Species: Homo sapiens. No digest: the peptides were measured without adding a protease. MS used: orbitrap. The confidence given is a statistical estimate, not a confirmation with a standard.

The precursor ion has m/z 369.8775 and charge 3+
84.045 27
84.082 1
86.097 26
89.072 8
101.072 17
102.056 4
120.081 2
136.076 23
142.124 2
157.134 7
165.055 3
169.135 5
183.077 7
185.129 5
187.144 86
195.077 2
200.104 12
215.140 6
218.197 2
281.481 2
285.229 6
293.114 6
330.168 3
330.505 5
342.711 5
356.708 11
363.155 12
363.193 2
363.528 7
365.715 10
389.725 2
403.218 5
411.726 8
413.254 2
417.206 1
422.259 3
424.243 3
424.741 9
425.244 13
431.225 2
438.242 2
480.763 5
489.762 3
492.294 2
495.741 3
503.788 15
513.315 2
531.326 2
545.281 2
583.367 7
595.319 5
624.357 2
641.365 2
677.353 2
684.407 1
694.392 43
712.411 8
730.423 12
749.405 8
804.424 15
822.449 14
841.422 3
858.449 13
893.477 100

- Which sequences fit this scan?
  {"TLAQVRKEY": "99%"}

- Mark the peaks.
  * 84.045 = immonium E-H2O
* 84.082 = immonium K-NH3
* 86.097 = immonium L/I
* 101.072 = immonium Q
* 102.056 = immonium E
* 136.076 = immonium Y
* 157.134 = internal LA-CO
* 185.129 = internal LA
* 187.144 = a2
* 200.104 = internal AQ
* 215.140 = b2
* 293.114 = y2-H2O
* 403.218 = y6-NH3²⁺
* 411.726 = y6²⁺
* 438.242 = y7-H2O²⁺
* 503.788 = y8²⁺
* 513.315 = internal VRKE
* 595.319 = y4
* 677.353 = y5-NH3
* 694.392 = y5
* 822.449 = y6
* 893.477 = y7

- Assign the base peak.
  Ion: y7. m/z: 893.477. Corresponds to the last 7 residues (AQVRKEY), charge 1+.

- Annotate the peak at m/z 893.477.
  At m/z 893.477 the ion is y7, which denotes the last 7 residues (AQVRKEY), charge 1+.

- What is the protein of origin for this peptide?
  E3 ubiquitin-protein ligase BRE1A (RNF20, Q5VTR2), residues 444 to 452; it is shared, with other genes numbering 1.

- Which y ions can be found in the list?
  y4, y5, y6, y7 and y8.